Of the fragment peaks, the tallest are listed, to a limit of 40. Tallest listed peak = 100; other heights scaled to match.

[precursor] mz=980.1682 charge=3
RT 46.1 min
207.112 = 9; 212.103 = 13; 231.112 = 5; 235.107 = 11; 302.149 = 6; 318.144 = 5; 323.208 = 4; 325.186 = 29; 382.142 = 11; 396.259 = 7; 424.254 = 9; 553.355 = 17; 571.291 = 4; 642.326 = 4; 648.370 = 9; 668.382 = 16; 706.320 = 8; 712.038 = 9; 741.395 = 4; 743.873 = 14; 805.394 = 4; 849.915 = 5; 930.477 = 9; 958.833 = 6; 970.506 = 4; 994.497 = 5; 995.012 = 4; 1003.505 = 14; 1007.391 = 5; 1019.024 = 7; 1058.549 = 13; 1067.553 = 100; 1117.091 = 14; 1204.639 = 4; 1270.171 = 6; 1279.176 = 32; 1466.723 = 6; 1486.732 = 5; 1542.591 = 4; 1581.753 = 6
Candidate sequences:
1. SFM[Oxidation]PNLVPPKIPDGERVDFDDIHRK [fairly high]
Calculated mass: 2937.4807 Da | Mass error: +0.7 ppm | Share of listed intensity explained: 82% | Backbone bonds with an ion: 11 of 24 | Organism: Homo sapiens | Precursor neutral mass: 2937.483 Da | Order not fixed by the main ion series: S1-F2, P4-L6, K10-I11, P12-D13, G14-D18, F19-D20, I22-K25
Labelled peaks:
207.112 = 9 [a2]; 212.103 = 13 [int PN]; 231.112 = 5 [unknown]; 235.107 = 11 [b2]; 302.149 = 6 [unknown]; 318.144 = 5 [b3-CH4SO]; 323.208 = 4 [int PPK]; 325.186 = 29 [int PNL]; 382.142 = 11 [b3]; 396.259 = 7 [unknown]; 424.254 = 9 [int PNLV]; 553.355 = 17 [y4]; 571.291 = 4 [unknown]; 642.326 = 4 [y10-NH3^2]; 648.370 = 9 [int PPKIPD]; 668.382 = 16 [y5]; 706.320 = 8 [b6]; 712.038 = 9 [unknown]; 741.395 = 4 [b7-CH4SO]; 743.873 = 14 [y12^2]; 805.394 = 4 [b7]; 849.915 = 5 [y14^2]; 930.477 = 9 [y7]; 958.833 = 6 [p-CH4SO^3]; 970.506 = 4 [y16^2]; 994.497 = 5 [unknown]; 995.012 = 4 [unknown]; 1003.505 = 14 [unknown]; 1007.391 = 5 [unknown]; 1019.024 = 7 [y17^2]; 1058.549 = 13 [y18-H2O^2]; 1067.553 = 100 [y18^2]; 1117.091 = 14 [y19^2]; 1204.639 = 4 [unknown]; 1270.171 = 6 [y22-H2O^2]; 1279.176 = 32 [y22^2]; 1466.723 = 6 [unknown]; 1486.732 = 5 [y12]; 1542.591 = 4 [unknown]; 1581.753 = 6 [unknown]

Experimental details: The material is from Homo sapiens. Sample conditions: clinical group: histologically normal; time: fetal; material: heart; extract: basic reversed-phase peptide fractionation; method: basic reversed-phase fractionation, LTQ Orbitrap Elite; fraction: 25. Proteins were cut into peptides with trypsin. MS2 fragmentation method: HCD.